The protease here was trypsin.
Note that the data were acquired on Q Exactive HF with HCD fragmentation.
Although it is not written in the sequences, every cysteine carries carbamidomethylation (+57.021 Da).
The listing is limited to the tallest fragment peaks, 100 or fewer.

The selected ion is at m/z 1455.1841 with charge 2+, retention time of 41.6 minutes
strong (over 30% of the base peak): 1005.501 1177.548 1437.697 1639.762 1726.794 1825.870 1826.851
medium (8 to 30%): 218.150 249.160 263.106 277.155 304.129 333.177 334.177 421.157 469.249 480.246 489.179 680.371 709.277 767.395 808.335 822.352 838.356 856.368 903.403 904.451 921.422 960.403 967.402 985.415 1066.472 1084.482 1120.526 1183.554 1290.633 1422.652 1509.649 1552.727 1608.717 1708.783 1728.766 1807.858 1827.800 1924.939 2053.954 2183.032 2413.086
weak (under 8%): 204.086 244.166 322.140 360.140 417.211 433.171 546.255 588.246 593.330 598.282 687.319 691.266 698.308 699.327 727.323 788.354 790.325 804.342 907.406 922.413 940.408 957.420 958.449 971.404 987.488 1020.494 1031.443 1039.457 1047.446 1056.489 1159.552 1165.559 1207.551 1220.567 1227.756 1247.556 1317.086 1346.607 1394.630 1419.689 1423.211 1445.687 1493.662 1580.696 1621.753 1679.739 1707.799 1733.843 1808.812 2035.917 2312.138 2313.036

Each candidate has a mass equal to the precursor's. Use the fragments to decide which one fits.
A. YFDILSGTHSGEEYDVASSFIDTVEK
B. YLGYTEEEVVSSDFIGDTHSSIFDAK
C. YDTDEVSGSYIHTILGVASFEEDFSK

B fits best. The counts of b and y ions that match are 1 for A, 30 for B and 1 for C.

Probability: 90%
Marked peaks:
ion	m/z
y2	218.15
a2	249.16
b2	277.16
GYT-H2O internal	304.13
GYT internal	322.14
y3	333.18
b3	334.18
TEE internal	360.14
y4	480.25
TEEE internal	489.18
y5	593.33
b5	598.28
y6	680.37
b6	727.32
y7	767.40
b7-H2O	838.36
b7	856.37
y8	904.45
a8	957.42
b8-H2O	967.40
b8	985.42
y9-H2O	987.49
y9	1005.50
a9	1056.49
b9-H2O	1066.47
b9	1084.48
y10	1120.53
y11-H2O	1159.55
y11	1177.55
b10	1183.55
y12	1290.63
y24++	1317.09
b24++	1346.61
y13-H2O	1419.69
y13	1437.70
y14	1552.73
y15-H2O	1621.75
y15	1639.76
y16-H2O	1708.78
y16	1726.79
y17-H2O	1807.86
y17	1825.87
y18	1924.94
y19	2053.95
y20	2183.03
y22	2413.09